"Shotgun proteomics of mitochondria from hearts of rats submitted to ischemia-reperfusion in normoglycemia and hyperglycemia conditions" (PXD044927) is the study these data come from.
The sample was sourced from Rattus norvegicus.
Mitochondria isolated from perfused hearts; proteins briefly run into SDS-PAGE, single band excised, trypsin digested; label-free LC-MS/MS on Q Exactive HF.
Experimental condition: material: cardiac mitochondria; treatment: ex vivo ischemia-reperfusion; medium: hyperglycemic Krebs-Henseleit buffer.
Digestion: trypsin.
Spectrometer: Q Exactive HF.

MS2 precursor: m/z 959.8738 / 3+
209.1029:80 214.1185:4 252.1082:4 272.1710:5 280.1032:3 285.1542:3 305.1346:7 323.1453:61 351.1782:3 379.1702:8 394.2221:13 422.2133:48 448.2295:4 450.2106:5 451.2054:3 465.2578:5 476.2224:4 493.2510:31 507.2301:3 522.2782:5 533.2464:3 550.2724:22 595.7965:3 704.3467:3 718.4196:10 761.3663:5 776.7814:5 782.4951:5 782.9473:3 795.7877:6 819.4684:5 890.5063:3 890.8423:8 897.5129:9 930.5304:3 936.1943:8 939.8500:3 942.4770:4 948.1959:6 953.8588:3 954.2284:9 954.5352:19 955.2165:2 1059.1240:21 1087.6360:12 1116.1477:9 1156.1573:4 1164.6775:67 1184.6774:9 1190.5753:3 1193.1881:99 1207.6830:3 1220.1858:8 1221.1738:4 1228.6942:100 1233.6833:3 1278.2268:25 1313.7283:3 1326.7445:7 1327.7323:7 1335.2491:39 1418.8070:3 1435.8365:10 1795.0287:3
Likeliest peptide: AHNVAGPGGPIITKEPVTVQEILQRPR [confident, 99%]
Elemental formula: C127H213N39O37; Theoretical neutral mass: 2876.5985 Da; Precursor error: +0.4 ppm; Explained intensity: 87%; Backbone bonds with an ion: 14 of 26; From protein: Myosin-binding protein C, cardiac-type (Mybpc3, P56741); Location: 946-972; Neutral mass: 2876.600 Da; Residues whose order the peaks leave open: P10-I12, T13-K14, P16-E21, I22-R25, P26-R27
Peak annotations: 1228.6942 y23^2; 1193.1881 y22^2; 209.1029 b2; 1164.6775 y21^2; 323.1453 b3; 422.2133 b4; 1335.2491 y25^2; 493.2510 b5; 1278.2268 y24^2; 550.2724 b6; 1059.1240 y18^2; 394.2221 a4; 1087.6360 y19^2; 1435.8365 y12; 718.4196 y12^2; 897.5129 y15^2; 1184.6774 y22-NH3^2; 1116.1477 y20^2; 890.8423 y25^3 isotope; 936.1943 y26^3; 1220.1858 y23-NH3^2; 1326.7445 y25-NH3^2; 305.1346 b3-H2O; 761.3663 b9; 465.2578 a5; 272.1710 y2; 782.4951 y6; 522.2782 a6; 1156.1573 y21-NH3^2; 252.1082 int HN; 214.1185 int NV; 476.2224 b5-NH3; 953.8588 precursor-H2O^3; 533.2464 b6-NH3; 890.5063 y25^3; 704.3467 b8; 285.1542 int NVA; 1418.8070 y12-NH3; 1313.7283 b14; 351.1782 int HNV; 782.9473 y13^2